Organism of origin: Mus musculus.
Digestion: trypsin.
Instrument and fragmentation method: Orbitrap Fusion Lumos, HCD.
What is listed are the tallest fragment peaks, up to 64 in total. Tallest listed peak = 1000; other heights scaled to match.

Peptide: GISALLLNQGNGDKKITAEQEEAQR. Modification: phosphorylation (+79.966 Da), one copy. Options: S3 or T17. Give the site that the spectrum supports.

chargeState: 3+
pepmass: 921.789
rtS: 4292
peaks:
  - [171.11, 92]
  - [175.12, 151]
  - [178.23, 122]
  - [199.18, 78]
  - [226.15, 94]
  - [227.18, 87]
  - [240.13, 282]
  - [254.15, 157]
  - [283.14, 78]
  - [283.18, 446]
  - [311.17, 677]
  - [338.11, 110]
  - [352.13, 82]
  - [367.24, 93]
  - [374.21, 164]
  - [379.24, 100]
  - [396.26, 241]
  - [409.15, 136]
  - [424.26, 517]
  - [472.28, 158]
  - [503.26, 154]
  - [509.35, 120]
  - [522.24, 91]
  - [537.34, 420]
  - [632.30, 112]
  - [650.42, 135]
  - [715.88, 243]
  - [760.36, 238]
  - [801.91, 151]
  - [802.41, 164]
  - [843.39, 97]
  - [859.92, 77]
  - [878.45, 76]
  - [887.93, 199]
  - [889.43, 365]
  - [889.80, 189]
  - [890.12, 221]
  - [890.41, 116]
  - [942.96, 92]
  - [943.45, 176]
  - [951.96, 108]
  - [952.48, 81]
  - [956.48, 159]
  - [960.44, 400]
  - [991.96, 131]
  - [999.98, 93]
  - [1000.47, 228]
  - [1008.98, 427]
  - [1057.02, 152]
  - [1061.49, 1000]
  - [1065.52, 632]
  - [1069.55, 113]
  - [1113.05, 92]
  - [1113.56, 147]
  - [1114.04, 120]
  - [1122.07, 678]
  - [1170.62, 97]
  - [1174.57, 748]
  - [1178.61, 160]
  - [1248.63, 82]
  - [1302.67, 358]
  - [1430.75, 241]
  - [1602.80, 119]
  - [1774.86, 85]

The modified residue is S3: GIS[+79.9663]ALLLNQGNGDKKITAEQEEAQR. With the modification on S3 there is a fit to y9 at 1061.49, y10 at 1174.57 and y11 at 1302.67; with it on T17 there is not.

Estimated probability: 0.90
Fragment assignments:
175.12: y1 +R
374.21: y3 +AQ
503.26: y4 +E
632.30: y5 +E
760.36: y6 +Q
960.44: y8 +AE
1061.49: y9 +T
1174.57: y10 +I
1302.67: y11 +K
1430.75: y12 +K
715.88: y12^2
1602.80: y14 +GD
801.91: y14^2
171.11: b2 +GI
338.11: b3 +S[+79.9663]
409.15: b4 +A
522.24: b5 +L
942.96: y17-NH3^2
999.98: y18-NH3^2
1113.05: y20-NH3^2
240.13: b3-H3PO4
311.17: b4-H3PO4
424.26: b5-H3PO4
537.34: b6-H3PO4
650.42: b7-H3PO4
1122.07: b21-H2O^2
199.18: int(LL-CO)
227.18: int(LL)
352.13: int(IS[+79.9663]A)
802.41: y14^2+i
943.45: y17-NH3^2+i